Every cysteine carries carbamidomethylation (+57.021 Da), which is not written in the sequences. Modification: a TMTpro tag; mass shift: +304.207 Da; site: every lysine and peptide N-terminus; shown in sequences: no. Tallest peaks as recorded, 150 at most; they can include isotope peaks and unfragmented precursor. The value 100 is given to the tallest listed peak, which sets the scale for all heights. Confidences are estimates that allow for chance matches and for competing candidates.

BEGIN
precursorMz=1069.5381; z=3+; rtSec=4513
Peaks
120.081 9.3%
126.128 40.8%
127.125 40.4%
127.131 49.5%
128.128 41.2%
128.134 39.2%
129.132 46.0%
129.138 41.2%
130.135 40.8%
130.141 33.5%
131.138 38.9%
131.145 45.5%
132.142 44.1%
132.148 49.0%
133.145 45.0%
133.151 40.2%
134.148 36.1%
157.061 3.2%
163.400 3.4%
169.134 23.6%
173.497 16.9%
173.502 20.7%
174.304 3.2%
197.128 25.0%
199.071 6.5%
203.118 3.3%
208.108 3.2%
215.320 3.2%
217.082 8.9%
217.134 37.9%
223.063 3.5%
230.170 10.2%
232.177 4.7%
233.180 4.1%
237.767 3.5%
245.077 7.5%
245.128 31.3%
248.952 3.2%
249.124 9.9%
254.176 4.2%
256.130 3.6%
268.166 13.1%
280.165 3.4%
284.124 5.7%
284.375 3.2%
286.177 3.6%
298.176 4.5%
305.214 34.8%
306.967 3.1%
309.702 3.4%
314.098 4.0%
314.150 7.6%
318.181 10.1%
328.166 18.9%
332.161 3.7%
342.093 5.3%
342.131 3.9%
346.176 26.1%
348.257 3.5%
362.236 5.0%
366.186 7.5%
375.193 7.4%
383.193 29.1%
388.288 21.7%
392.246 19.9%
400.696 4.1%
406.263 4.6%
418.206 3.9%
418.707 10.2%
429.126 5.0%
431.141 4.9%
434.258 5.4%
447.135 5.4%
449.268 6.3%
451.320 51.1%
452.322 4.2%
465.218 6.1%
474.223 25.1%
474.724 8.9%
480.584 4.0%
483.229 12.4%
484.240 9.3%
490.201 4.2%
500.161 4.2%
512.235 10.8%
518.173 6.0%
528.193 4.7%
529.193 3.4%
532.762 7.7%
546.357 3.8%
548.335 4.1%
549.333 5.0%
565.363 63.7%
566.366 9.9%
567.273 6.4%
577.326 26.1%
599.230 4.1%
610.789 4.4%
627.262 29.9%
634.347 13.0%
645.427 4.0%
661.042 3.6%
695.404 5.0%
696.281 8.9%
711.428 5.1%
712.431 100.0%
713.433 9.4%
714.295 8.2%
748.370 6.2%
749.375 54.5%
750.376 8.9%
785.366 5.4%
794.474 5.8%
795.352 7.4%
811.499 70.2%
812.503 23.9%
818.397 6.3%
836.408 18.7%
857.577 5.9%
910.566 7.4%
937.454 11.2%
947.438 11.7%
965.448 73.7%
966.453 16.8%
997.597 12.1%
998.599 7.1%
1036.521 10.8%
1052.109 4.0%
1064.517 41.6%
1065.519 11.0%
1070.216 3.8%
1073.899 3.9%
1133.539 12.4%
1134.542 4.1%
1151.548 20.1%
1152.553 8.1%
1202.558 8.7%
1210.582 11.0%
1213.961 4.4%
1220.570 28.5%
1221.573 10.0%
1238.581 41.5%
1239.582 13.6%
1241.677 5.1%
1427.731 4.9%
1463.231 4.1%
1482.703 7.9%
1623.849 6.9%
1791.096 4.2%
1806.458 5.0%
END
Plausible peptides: {"SGQGDSEVSSPFTPVADEDSVVFNK": "99%"}
Mods: only the fixed ones
Calculated monoisotopic mass: 3205.5912 Da
Matched intensity: 82%
Bonds covered: 20 of 24
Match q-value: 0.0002
Observed mass: 3205.592 Da
Residues the ladder does not order: P11-F12, P14-V15, A16-D17, E18-D19
Peak annotations: 712.43 = y3, 965.45 = b7, 811.50 = y4, 565.36 = y2, 749.38 = b5, 451.32 = y1, 127.13 = reporter, 132.15 = reporter, 129.13 = reporter, 131.15 = reporter, 133.15 = reporter, 132.14 = reporter, 1064.52 = b8, 1238.58 = b10, 128.13 = reporter, 129.14 = reporter, 126.13 = reporter, 130.14 = reporter, 127.13 = reporter, 133.15 = reporter, 128.13 = reporter, 131.14 = reporter, 217.13 = internal PF-CO, 134.15 = reporter, 305.21 = whole tag, 130.14 = reporter, 245.13 = internal PF, 627.26 = internal PVADED, 383.19 = internal PVAD, 1220.57 = b10-H2O, 346.18 = internal PFT, 577.33 = b3, 197.13 = internal PV, 812.50 = y4 iso1, 169.13 = internal PV-CO, 1151.55 = b9, 392.25 = b1, 328.17 = internal PFT-H2O, 836.41 = b6, 966.45 = b7 iso1, 1239.58 = b10 iso1, 268.17 = internal PVA, 634.35 = b4, 1133.54 = b9-H2O, 997.60 = y6, 947.44 = b7-H2O, 937.45 = a7, 1065.52 = b8 iso1, 1210.58 = a10, 512.24 = internal PVADE, 1036.52 = a8, 1221.57 = b10-H2O iso1, 249.12 = internal FT, 566.37 = y2 iso1, 713.43 = y3 iso1, 120.08 = imm F, 750.38 = b5 iso1, 217.08 = internal SE, 1152.55 = b9 iso1, 1482.70 = b12, 314.15 = internal SPF-H2O, 245.08 = internal DE, 910.57 = y5, 998.60 = y6 iso1, 1623.85 = y12, 199.07 = internal SE-H2O, 818.40 = b6-H2O, 449.27 = b2, 794.47 = y4-NH3, 447.14 = internal DEDS, 1241.68 = y8, 695.40 = y3-NH3, 549.33 = a3, 1427.73 = y10, 431.14 = internal ADED, 298.18 = internal TPV, 452.32 = y1 iso1, 1134.54 = b9-H2O iso1, 548.34 = y2-NH3, 332.16 = internal SPF, 286.18 = internal SVV, 280.17 = internal TPV-H2O

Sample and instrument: Source species: Rattus norvegicus. Sample details: material: whole brain. Proteins were digested with trypsin. Tandem mass spectra were obtained on Orbitrap Fusion by means of HCD fragmentation.